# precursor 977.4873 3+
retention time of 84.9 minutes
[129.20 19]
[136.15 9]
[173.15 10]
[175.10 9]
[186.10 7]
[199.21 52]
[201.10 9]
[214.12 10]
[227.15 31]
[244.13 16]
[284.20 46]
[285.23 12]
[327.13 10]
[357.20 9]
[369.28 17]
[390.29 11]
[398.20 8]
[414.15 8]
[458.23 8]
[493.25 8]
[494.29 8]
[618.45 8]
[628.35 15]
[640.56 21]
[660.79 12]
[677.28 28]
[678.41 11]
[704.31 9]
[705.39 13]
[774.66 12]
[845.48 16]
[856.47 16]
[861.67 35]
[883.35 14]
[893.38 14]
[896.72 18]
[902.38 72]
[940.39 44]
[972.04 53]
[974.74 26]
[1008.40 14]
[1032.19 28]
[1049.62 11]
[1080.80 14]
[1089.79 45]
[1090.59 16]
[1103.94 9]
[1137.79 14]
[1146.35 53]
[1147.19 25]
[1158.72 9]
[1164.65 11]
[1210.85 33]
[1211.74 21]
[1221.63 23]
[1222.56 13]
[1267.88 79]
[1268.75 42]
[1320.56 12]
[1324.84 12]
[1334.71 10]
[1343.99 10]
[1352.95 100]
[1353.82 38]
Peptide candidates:
#1 LLGLNELDDLLGKESPSKDSEPSCWGK [near certain, 99%]
Modifications: none
Matched intensity: 57%
Backbone bonds with an ion: 16 of 26
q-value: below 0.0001
Source protein: Plakophilin-4 (Pkp4, Q68FH0)
Protein positions: 761-787
Taxon: Mus musculus
Annotated peaks:
y2-H2O 186.10
a2 199.21
b2 227.15
b3 284.20
a4 369.28
y3 390.29
y4 493.25
b5-NH3 494.29
b6 640.56
y12++ 660.79
y6 677.28
y6 iso1 678.41
y13++ 704.31
b16-H2O++ or y23+++ 845.48
y16++ 861.67
y24+++ 883.35
y8 893.38
y25+++ 902.38
y18++ 974.74
y9 1008.40
y19++ 1032.19
y20++ 1089.79
y21++ 1146.35
y22++ 1210.85
y23++ 1267.88
y12 1320.56
y25++ 1352.95

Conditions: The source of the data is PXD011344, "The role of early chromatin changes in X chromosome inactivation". The sample under study is from Mus musculus. Experimental condition: strain: TX1072 female embryonic stem cell line or derived clone; material: embryonic stem cell nuclear extract; extract: anti-FLAG immunoprecipitation, on-bead digest. Protease for the digest: trypsin. Instrument used: Orbitrap Fusion. Fragmentation used: HCD. The fragment scans are low resolution (about ±0.5 m/z).